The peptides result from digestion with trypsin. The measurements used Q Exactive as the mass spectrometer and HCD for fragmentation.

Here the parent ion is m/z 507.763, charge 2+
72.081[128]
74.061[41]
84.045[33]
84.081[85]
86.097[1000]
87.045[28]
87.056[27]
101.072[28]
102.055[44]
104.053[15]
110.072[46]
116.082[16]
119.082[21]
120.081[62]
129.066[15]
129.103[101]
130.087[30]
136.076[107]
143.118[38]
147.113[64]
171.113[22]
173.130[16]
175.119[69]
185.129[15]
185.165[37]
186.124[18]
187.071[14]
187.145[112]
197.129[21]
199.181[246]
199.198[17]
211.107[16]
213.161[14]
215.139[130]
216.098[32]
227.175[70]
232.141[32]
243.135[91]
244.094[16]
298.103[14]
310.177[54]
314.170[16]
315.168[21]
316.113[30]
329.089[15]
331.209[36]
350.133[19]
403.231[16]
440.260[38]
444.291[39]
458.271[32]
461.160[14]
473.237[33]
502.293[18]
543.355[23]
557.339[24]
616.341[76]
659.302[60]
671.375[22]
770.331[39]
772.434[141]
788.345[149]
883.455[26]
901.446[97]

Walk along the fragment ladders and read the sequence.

The precursor m/z of 507.763 at charge 2+ translates to a neutral mass of 1013.511 Da.

Start at 19.018 (water plus a proton) and follow the y series from the C-terminus:
y1 147.113: +128.095 = K
y2 310.177: +163.064 = Y
y3 473.237: +163.060 = Y
y 659.302: +186.065 = possibly W, or A + D, or E + G (order not shown)
y 788.345: +129.043 = E
Step from the last y ion to MH+: 226.17 = a mass that would fit L/I + L/I

What the steps support is {226.17}E{186.065}YYK; they leave the rest open.

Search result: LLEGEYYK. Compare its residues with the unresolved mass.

- LL: calculated 226.168, observed 226.17
- GE: calculated 186.064, observed 186.065
Peptide mass: 1013.507 Da (calculated).

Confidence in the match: 0.99
Assignments: imm. E-18 = 84.045 | imm. K-17 = 84.081 | imm. L/I = 86.097 | imm. E = 102.055 | y1-18 = 129.103 | y1-17 = 130.087 | imm. Y = 136.076 | y1 = 147.113 | EG internal = 187.071 | a2 = 199.181 | LE-28 internal = 215.139 | b2 = 227.175 | LE internal = 243.135 | EGE-18 internal = 298.103 | y2 = 310.177 | EGE internal = 316.113 | GEY internal = 350.133 | y3 = 473.237 | y5 = 659.302 | y6-18 = 770.331 | y6 = 788.345